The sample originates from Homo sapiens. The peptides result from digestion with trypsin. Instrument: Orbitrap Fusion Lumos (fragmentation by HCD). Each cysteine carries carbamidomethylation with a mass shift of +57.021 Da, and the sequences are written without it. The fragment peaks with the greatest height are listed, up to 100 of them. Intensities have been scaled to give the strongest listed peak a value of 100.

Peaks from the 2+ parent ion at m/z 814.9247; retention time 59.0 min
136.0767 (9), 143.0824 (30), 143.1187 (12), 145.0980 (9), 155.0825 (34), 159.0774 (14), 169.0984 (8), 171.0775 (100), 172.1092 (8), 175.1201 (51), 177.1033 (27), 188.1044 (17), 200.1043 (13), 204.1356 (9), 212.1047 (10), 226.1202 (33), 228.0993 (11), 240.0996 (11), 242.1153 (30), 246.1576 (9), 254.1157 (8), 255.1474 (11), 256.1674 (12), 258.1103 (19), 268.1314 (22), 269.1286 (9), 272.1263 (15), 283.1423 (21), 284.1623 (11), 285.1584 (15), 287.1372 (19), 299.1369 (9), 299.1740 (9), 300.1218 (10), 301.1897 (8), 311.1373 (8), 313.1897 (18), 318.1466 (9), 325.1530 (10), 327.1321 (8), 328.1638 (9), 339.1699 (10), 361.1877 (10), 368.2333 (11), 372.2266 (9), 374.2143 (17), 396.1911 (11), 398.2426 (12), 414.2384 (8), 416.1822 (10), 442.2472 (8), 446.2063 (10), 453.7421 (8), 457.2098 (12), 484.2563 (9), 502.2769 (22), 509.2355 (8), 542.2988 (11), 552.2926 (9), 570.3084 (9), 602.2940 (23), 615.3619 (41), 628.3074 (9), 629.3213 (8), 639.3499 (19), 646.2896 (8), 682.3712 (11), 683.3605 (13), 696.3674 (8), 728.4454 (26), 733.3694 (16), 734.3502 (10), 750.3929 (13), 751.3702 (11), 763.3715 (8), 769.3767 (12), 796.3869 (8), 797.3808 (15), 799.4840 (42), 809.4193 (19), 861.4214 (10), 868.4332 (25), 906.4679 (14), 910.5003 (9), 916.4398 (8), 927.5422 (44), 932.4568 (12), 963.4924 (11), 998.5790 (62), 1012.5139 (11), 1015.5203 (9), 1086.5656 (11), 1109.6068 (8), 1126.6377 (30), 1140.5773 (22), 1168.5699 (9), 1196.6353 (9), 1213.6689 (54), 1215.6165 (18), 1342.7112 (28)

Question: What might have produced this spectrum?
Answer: SAQESQAQAILQQAR - 99%

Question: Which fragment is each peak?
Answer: {"y1": 175.1201, "y2": 246.1576, "y3": 374.2143, "y4": 502.2769, "y5": 615.3619, "y6": 728.4454, "y7": 799.4840, "y8": 927.5422, "y9": 998.5790, "y10": 1126.6377, "y11": 1213.6689, "y12": 1342.7112, "b2": 159.0774, "b3": 287.1372, "b4": 416.1822, "y10-NH3": 1109.6068, "y11-NH3": 1196.6353, "b3-H2O": 269.1286, "QAI internal": 313.1897, "QAQ internal": 328.1638}

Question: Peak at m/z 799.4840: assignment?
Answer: For m/z 799.4840, the assignment is y7: the last 7 residues (AILQQAR), charge 1+.

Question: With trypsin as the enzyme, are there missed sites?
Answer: None present.

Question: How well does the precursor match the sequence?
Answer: The computed m/z is 814.9212; the error is therefore +4.3 ppm.

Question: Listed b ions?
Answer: b2, b3 and b4.